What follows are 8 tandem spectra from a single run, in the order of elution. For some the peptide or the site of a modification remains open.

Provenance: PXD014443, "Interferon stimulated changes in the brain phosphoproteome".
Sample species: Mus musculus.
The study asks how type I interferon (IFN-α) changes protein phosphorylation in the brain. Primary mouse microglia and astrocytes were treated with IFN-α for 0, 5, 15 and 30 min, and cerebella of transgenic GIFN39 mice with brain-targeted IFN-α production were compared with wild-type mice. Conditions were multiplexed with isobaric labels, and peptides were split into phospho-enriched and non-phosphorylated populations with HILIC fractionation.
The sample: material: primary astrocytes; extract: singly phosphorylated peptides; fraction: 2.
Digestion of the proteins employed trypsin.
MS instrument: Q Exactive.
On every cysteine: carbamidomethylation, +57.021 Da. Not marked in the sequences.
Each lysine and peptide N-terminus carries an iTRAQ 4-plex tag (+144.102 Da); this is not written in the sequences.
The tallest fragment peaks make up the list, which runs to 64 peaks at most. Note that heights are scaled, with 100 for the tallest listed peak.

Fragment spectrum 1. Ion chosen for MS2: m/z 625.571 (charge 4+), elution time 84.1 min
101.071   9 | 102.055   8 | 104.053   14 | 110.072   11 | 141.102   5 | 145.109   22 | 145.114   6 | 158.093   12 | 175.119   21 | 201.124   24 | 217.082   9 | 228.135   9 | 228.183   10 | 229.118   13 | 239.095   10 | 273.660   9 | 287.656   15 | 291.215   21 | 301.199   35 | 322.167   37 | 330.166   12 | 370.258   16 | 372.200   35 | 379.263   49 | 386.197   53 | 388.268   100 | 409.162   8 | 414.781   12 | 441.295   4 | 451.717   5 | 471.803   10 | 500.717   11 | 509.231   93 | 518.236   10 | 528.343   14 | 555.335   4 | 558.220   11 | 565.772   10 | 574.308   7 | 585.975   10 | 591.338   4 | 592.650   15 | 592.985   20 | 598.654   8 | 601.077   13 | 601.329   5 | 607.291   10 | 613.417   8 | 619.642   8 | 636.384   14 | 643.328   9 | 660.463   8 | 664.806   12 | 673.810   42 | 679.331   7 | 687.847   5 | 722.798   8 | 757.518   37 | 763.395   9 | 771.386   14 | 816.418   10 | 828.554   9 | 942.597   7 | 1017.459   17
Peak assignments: imm. Q 101.071; imm. E 102.055; imm. M 104.053; cleaved tag 145.109; internal DI-CO 201.124; internal SE 217.082; internal IN 228.135; internal DI 229.118; b4++ 287.656; y1 291.215; b5-H3PO4++ 322.167; internal DIT 330.166; y2-H2O 370.258; y4++ 379.263; b6-H3PO4++ 386.197; y2 388.268; y5++ 414.781; internal APK 441.295; b7-H3PO4++ 451.717; y6++ 471.803; b8-H3PO4++ 509.231; y7++ 528.343; internal NAPK 555.335; b8++ 558.220; b9-H3PO4++ 565.772; b4 574.308; precursor-H3PO4++++ 601.077; precursor-H3PO4++++ isotope 601.329; y9++ 636.384; b5-H3PO4 643.328; y3 660.463; b11-H3PO4++ 673.810; b11++ 722.798; y4 757.518; b6-H3PO4 771.386; y5 828.554; y6 942.597; b8-H3PO4 1017.459
Candidate: GRSES[Phospho]QMDITDINAPKPK (0.99)
Calculated mass: 2498.2566 Da
Protein: Neprilysin (Mme, Q61391)
Organism: Mus musculus

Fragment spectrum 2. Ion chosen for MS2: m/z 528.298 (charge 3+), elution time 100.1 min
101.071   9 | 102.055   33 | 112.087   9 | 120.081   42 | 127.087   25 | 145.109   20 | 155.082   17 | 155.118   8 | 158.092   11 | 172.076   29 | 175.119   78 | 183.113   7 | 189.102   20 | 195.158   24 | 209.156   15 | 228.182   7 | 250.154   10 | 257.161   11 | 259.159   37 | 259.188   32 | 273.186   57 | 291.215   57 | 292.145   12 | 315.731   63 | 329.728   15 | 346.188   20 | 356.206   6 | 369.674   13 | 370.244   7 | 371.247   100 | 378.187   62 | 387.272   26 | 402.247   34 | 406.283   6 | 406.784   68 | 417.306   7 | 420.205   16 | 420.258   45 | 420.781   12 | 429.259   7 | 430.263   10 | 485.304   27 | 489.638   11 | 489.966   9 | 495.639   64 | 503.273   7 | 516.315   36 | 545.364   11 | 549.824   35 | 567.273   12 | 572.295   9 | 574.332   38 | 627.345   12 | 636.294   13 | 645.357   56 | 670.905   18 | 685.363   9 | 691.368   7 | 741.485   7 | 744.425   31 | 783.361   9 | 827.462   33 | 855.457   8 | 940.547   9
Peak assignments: imm. Q 101.071; imm. E 102.055; imm. R-NH3 112.087; cleaved tag 145.109; y1-NH3 158.092; y1 175.119; b1++ 209.156; y2-NH3 257.161; b2++ 273.186; b3++ 329.728; y3-NH3 370.244; b4-H3PO4++ 371.247; y3 387.272; b1 417.306; b5-H3PO4++ 420.781; b6-H3PO4++ 485.304; precursor-H3PO4+++ 495.639; y4 516.315; b2 545.364; b7-H3PO4++ 549.824; y5-H2O 627.345; y5 645.357; b4-H3PO4 741.485; y6 744.425; y7-H3PO4 827.462; y8-H3PO4 940.547
Candidate: KQIT[Phospho]VEELVR (0.99)
Calculated mass: 1581.8735 Da
Protein: Plectin (Plec, Q9QXS1)
Organism: Mus musculus

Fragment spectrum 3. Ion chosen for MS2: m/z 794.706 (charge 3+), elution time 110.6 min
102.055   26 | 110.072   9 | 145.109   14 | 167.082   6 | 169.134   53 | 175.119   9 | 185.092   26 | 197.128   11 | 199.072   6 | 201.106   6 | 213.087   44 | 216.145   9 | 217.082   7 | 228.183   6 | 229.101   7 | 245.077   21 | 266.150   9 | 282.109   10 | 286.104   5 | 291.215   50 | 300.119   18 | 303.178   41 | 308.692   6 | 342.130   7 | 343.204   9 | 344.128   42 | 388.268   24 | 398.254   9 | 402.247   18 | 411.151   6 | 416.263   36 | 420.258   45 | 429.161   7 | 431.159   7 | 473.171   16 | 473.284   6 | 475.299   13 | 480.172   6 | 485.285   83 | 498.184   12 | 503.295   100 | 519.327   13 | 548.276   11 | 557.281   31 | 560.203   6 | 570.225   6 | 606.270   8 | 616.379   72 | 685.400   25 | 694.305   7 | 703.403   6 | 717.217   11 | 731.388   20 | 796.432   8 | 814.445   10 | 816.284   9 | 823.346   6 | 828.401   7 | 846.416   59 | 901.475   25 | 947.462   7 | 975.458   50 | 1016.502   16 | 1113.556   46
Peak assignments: imm. E 102.055; cleaved tag 145.109; internal SP-H2O 167.082; internal PV-CO 169.134; internal SP 185.092; internal PV 197.128; internal SE-H2O 199.072; internal PM-CO 201.106; internal PD 213.087; b1 216.145; internal SE 217.082; internal PM 229.101; internal DE 245.077; internal PDS-H2O 282.109; y1 291.215; internal PDS 300.119; b2 303.178; y4++ 308.692; internal DEP 342.130; y5-H3PO4++ 343.204; internal PMD 344.128; a3 388.268; b3-H2O 398.254; y2-H2O 402.247; b3 416.263; y2 420.258; internal PDSE 429.161; internal SPMD 431.159; internal PMDE 473.171; a4 475.299; b4-H2O 485.285; b4 503.295; y3 519.327; y9-H3PO4++ 557.281; internal PMDEP 570.225; y9++ 606.270; y4 616.379; y5-H3PO4 685.400; b6 731.388; y6-H3PO4 814.445; b7-H2O 828.401; b7 846.416; y7-H3PO4 901.475; a8 947.462; b8 975.458; y8-H3PO4 1016.502; y9-H3PO4 1113.556
Candidate: ASLSPMDEPVPDSES[Phospho]PVEK (0.95)
Calculated mass: 2381.0953 Da
Protein: Microtubule-associated protein 1B (Map1b, P14873)
Organism: Mus musculus

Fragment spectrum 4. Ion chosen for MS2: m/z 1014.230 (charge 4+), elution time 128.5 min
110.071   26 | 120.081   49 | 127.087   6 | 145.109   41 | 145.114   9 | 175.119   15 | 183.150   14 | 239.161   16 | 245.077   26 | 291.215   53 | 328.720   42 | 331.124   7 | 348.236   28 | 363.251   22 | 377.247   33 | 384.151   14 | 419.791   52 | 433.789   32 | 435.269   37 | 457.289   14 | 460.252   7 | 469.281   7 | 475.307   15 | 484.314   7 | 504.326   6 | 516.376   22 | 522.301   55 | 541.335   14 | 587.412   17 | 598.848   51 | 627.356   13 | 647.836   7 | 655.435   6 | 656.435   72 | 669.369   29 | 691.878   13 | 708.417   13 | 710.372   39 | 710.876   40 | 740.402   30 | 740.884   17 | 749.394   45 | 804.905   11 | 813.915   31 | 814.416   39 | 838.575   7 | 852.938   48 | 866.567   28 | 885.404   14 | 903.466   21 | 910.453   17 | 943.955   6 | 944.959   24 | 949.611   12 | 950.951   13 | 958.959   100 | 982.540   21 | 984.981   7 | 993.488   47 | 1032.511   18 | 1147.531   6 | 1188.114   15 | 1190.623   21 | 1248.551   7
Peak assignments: imm. F 120.081; cleaved tag 145.109; internal ED 245.077; y1 291.215; b4-H3PO4++ 328.720; internal TND 331.124; y2 348.236; b5-H3PO4++ 377.247; b6-H3PO4++ 433.789; y3 435.269; b7-H3PO4++ 484.314; b2 516.376; y4 522.301; b8-H3PO4++ 541.335; b3 587.412; b9-H3PO4++ 598.848; b10-H3PO4++ 627.356; b9++ 647.836; b4-H3PO4 656.435; y5 669.369; b11-H3PO4++ 691.878; y10++ 710.372; y10++ isotope 710.876; y6 740.402; b12-H3PO4++ 749.394; b13-H3PO4++ 813.915; b13-H3PO4++ isotope 814.416; y13++ 852.938; b6-H3PO4 866.567; y7 903.466; y14++ 910.453; y15-H3PO4++ 944.959; y16-H3PO4++ 993.488; y8 1032.511; y9 1147.531
Candidate: VKAS[Phospho]PITNDGEDEFVPS[Phospho]DGLDKDEYAFSSGK (0.99)
Calculated mass: 4052.8668 Da
Protein: DNA topoisomerase 2-beta (Top2b, Q64511)
Organism: Mus musculus

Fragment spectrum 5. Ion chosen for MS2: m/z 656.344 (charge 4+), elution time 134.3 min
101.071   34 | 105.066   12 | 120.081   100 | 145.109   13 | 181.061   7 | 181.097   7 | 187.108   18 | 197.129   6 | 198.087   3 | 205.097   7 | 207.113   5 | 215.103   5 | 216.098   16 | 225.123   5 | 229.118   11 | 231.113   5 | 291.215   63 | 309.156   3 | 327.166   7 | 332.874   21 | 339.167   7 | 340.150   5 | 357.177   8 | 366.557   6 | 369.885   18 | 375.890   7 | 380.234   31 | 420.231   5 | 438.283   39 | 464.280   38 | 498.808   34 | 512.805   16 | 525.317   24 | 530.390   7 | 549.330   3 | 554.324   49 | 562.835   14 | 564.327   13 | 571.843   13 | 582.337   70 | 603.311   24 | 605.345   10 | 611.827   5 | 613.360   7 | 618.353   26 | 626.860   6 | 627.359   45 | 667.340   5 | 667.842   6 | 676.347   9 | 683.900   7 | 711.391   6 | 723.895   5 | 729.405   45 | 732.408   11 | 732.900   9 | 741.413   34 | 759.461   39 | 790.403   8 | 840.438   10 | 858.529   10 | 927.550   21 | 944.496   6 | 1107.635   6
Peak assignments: imm. Q 101.071; imm. F 120.081; cleaved tag 145.109; internal VS 187.108; internal SQ-H2O 198.087; internal FG 205.097; internal DV 215.103; internal SQ 216.098; internal ID 229.118; y1 291.215; internal PTQ-H2O 309.156; internal PTQ 327.166; internal QID 357.177; b5++ 380.234; y6-H2O++ 420.231; y2 438.283; b7-H3PO4++ 464.280; b8-H3PO4++ 512.805; y3 525.317; b2 530.390; y4-H2O 564.327; y4 582.337; b9-H2O++ 603.311; b10-H3PO4++ 627.359; b10-H2O++ 667.340; b10-H2O++ isotope 667.842; b10++ 676.347; b11-H3PO4++ 683.900; y5-H2O 711.391; y5 729.405; b12-H3PO4++ 741.413; b5 759.461; b12++ 790.403; y6-NH3 840.438; b6 858.529; b7-H3PO4 927.550; y7 944.496
Candidate: KLGGDVS[Phospho]PTQIDVSQFGSFK (0.99)
Calculated mass: 2621.3468 Da
Protein: Microtubule-associated protein 1B (Map1b, P14873)
Organism: Mus musculus

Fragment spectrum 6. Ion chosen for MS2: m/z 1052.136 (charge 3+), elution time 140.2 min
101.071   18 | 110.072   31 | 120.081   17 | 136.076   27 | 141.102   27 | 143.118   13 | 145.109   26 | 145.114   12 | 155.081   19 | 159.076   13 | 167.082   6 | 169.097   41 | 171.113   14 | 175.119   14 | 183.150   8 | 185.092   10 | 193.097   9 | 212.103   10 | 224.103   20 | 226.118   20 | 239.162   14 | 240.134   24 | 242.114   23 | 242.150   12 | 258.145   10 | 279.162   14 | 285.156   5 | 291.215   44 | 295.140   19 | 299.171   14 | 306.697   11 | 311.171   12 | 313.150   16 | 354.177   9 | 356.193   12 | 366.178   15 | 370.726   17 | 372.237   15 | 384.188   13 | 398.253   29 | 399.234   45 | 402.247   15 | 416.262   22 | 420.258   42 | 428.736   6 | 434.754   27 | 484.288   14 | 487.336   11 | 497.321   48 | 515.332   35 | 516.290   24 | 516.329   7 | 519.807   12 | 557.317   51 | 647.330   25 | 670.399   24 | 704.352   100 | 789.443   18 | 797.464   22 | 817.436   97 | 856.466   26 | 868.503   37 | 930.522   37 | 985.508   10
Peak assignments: imm. Q 101.071; imm. H 110.072; imm. Y 136.076; internal GL-CO 143.118; cleaved tag 145.109; internal GL 171.113; internal LQ 242.150; y3++ 279.162; y1 291.215; internal LQG 299.171; b2 372.237; y2-H2O 402.247; y2 420.258; y6++ 428.736; b4 516.290; y3 557.317; b5 647.330; y4 670.399; b6 704.352; a7 789.443; b7 817.436; y6 856.466; b8 930.522; y7 985.508
Candidate: VQSGMGLILQGYES[Phospho]GS[Phospho]EEEGEIHEK (0.35); alternatively VQSGMGLILQGY[Phospho]ES[Phospho]GSEEEGEIHEK (0.30); alternatively VQSGMGLILQGY[Phospho]ESGS[Phospho]EEEGEIHEK (0.30)

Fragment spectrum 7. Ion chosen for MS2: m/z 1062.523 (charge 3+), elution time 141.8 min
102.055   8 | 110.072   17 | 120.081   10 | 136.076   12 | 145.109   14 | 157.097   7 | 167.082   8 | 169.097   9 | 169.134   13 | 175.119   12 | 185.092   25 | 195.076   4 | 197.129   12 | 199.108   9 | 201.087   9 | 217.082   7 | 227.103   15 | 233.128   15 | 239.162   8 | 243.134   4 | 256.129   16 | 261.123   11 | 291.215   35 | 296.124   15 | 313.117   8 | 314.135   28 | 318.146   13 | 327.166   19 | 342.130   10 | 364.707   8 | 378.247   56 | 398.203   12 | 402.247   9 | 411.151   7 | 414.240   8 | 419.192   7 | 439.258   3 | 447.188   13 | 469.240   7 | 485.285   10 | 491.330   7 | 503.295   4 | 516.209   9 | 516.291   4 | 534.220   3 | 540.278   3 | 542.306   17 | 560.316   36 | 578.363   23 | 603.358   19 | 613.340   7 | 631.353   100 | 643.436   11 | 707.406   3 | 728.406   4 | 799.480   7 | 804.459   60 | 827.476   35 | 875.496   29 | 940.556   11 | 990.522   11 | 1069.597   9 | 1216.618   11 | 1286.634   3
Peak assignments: imm. E 102.055; imm. Y 136.076; cleaved tag 145.109; internal SP-CO 157.097; internal SP-H2O 167.082; internal AP 169.097; internal PV-CO 169.134; internal SP 185.092; internal PV 197.129; internal PE-CO 199.108; internal ES 217.082; internal PE 227.103; internal PY-CO 233.128; internal IE 243.134; internal PY 261.123; y1 291.215; internal SPE-H2O 296.124; internal SPE 314.135; internal PYG 318.146; internal TGAP 327.166; internal PED 342.130; y2 378.247; b3 402.247; internal PVIE 439.258; internal PYGE 447.188; b4-H2O 485.285; y3 491.330; b4 503.295; internal PYGES 534.220; b5-H2O 542.306; b5 560.316; y4 578.363; a6 603.358; b6-H2O 613.340; b6 631.353; y5 707.406; b7 728.406; a8 799.480; y6 804.459; b8 827.476; y7 875.496; b9 940.556; y8 990.522; b10 1069.597; y10 1216.618; y11-NH3 1286.634
Candidate: SLGTGAPVIES[Phospho]PYGESISPEDAPESISK (0.65); alternatively SLGTGAPVIESPYGESIS[Phospho]PEDAPESISK (0.20); alternatively SLGTGAPVIESPYGES[Phospho]ISPEDAPESISK (0.05)
Protein: Cleavage stimulation factor subunit 2 (Cstf2, Q8BIQ5)
Organism: Mus musculus

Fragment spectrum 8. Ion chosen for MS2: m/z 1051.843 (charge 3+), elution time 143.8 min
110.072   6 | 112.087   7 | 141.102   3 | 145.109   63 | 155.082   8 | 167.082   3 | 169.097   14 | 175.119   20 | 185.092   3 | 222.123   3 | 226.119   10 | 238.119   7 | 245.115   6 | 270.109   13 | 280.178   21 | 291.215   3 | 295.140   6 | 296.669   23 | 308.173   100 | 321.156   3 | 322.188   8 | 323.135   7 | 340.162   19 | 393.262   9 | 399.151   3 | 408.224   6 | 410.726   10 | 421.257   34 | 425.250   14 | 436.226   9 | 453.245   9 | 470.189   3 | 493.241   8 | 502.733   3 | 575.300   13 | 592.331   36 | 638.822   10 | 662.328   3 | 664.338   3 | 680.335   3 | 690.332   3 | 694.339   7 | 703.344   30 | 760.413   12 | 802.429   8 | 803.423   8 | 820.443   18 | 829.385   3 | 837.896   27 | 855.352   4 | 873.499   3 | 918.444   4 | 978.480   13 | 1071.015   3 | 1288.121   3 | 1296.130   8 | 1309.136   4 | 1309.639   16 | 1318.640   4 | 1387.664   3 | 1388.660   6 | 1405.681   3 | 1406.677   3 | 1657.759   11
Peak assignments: imm. R-NH3 112.087; internal PA-CO 141.102; cleaved tag 145.109; internal PG 155.082; internal PA 169.097; y1 175.119; internal PGA 226.119; internal PGD 270.109; a1 280.178; y4++ 296.669; b1 308.173; y2 322.188; internal PGAN 340.162; a2 393.262; internal PGDE 399.151; y6++ 410.726; b2 421.257; internal PGANL 453.245; internal PGDEA 470.189; y4-NH3 575.300; y4 592.331; y12++ 638.822; y5-NH3 690.332; y13-H2O++ 694.339; y13++ 703.344; b6 760.413; y6-H2O 802.429; y6-NH3 803.423; y6 820.443; y16-NH3++ 829.385; y16++ 837.896; b7 873.499; y7-NH3 918.444; y19++ 978.480; y13-H2O 1387.664; y13-NH3 1388.660; y13 1405.681; y13 isotope 1406.677; y16-NH3 1657.759
Candidate: YIPGANLGTS[Phospho]PALPGDEAAGAADLDNRFR (0.75); alternatively YIPGANLGT[Phospho]SPALPGDEAAGAADLDNRFR (0.15)
Protein: Insulin receptor substrate 1 (Irs1, P35569)
Organism: Mus musculus